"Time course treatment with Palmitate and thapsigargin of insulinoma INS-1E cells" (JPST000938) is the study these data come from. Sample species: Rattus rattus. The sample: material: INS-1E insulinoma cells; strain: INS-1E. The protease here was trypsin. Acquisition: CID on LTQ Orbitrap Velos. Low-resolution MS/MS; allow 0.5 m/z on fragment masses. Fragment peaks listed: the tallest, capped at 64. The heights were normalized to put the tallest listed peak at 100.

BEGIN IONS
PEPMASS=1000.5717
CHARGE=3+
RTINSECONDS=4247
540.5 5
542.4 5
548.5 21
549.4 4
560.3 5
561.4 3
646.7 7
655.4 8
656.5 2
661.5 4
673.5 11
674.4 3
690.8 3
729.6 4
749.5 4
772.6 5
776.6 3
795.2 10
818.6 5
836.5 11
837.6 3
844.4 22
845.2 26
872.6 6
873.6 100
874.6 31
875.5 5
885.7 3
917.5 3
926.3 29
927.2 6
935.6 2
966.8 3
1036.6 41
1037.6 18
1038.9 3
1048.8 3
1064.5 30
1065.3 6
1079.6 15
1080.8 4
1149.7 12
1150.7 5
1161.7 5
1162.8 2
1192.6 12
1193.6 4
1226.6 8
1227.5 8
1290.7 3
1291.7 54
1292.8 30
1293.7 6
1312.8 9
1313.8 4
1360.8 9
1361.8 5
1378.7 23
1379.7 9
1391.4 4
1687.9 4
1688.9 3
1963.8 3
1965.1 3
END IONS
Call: (itraq8)-IM(ox)DATNILVSPLVYLYPDIPK(itraq8) 99%
Mods: an iTRAQ 8-plex tag on the N-terminus, oxidation on M2 and an iTRAQ 8-plex tag on K21; Chemical formula: C126[13C]14H227N29[15N]2O38S; Monoisotopic mass: 2998.6914 Da; Mass error: +0.6 ppm; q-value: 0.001; Source protein: Signal transducer and activator of transcription 3 (Stat3, P52631)
Fragment matches: 873.6 = y5, 1291.7 = b9 or y20^2, 1036.6 = y6, 874.6 = y5+i, 1064.5 = b16^2, 926.3 = b14^2, 1378.7 = b10, 844.4 = b13^2, 548.5 = y2, 1037.6 = y6+i, 1079.6 = b7, 1192.6 = b8, 1149.7 = y7, 795.2 = b12^2, 1360.8 = b10-18, 1379.7 = b10+i, 1312.8 = y8, 1226.6 = b19^2, 1361.8 = b10-18+i, 1150.7 = y7+i, 1080.8 = b7+i, 1313.8 = y8+i, 729.6 = b11-18^2, 549.4 = y2+i, 1193.6 = b8+i, 1687.9 = b13, 661.5 = y3, 776.6 = y4, 1688.9 = b13+i